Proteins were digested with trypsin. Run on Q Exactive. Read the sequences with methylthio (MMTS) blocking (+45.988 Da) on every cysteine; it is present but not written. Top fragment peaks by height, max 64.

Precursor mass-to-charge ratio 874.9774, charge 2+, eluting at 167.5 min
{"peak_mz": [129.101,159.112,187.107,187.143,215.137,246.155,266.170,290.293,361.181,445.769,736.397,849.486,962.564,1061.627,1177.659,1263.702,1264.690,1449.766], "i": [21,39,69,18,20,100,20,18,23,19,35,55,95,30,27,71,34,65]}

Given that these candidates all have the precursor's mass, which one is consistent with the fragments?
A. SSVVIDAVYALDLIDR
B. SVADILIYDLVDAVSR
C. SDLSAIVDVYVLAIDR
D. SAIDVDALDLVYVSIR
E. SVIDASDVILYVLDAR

Chosen: E (SVIDASDVILYVLDAR).

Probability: 99%
Peaks accounted for: 159.112: a2; 187.107: b2; 246.155: y2; 361.181: y3; 736.397: y6; 849.486: y7; 962.564: y8; 1061.627: y9; 1263.702: y11; 1449.766: y13